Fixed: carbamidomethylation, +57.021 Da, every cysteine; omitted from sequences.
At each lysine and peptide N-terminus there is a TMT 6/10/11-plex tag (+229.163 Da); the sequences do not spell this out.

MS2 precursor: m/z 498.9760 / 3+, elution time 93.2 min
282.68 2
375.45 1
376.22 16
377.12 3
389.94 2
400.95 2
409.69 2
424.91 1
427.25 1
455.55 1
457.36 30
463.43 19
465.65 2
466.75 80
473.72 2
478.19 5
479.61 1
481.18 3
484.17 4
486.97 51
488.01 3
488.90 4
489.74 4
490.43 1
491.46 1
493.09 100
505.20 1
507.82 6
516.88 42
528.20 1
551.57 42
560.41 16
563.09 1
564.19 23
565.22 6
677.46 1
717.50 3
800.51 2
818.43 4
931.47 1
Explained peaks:
mz,ion
376.22,y1
463.43,y2
564.19,y3
717.50,b5
818.43,b6
409.69,b6^2
466.75,b7^2
516.88,b8^2
560.41,b9^2
800.51,b6-18
457.36,b7-18^2
507.82,b8-18^2
551.57,b9-18^2
493.09,precursor-18^3
377.12,y1 isotope
565.22,y3 isotope
Top hit: VSSTLTLTSK, 99%
Modifications: only the fixed ones; Elemental formula: C60[13C]8H121N13[15N]2O21; Precursor error: -0.6 ppm; Share of listed intensity explained: 80%; Bond coverage: 5 of 9; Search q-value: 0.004

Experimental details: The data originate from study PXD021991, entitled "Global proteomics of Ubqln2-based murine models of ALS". The study's record names Homo sapiens and Mus musculus. Sample conditions: material: hippocampus; tmt channels: Ubqln2 knockout and wild type littermates mixed; method: TMT10-plex SPS-MS3, Orbitrap Fusion; fraction: 4. Proteins were proteolysed with trypsin. Fragmentation was carried out by CID. MS2 resolution: low (0.5 m/z tolerance).